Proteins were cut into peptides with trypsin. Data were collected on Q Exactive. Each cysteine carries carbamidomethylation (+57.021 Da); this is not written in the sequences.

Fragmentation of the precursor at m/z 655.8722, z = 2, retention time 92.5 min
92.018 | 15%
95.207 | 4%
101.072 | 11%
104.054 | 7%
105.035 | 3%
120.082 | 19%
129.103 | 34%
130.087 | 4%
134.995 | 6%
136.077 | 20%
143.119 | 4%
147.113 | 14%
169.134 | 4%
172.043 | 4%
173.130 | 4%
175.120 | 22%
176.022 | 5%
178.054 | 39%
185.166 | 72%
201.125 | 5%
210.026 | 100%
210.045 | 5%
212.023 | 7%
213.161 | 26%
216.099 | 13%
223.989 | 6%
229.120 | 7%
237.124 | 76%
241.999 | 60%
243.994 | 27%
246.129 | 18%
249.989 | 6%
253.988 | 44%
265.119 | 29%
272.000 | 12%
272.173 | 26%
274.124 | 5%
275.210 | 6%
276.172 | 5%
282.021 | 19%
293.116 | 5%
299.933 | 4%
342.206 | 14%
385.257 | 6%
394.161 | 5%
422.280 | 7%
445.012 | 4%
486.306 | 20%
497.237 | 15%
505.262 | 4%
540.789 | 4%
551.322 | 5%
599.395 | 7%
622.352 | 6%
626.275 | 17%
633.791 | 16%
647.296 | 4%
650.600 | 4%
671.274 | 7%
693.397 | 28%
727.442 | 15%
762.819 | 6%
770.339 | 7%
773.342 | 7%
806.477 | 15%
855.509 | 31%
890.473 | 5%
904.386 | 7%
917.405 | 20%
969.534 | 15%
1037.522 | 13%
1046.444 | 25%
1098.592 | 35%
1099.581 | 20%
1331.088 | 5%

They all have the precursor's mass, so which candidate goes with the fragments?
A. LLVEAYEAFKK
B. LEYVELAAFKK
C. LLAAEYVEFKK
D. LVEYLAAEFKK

Candidate D, LVEYLAAEFKK. The counts of b and y ions that match are 4 for A, 5 for B, 4 for C and 12 for D.

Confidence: 99%
Assignments:
* 147.113 = y1
* 275.210 = y2
* 422.280 = y3
* 551.322 = y4
* 622.352 = y5
* 693.397 = y6
* 806.477 = y7
* 969.534 = y8
* 1098.592 = y9
* 213.161 = b2
* 342.206 = b3
* 505.262 = b4
* 129.103 = y1-H2O
* 130.087 = y1-NH3
* 540.789 = y9-H2O^2+
* 185.166 = a2
* 120.082 = immonium F
* 136.077 = immonium Y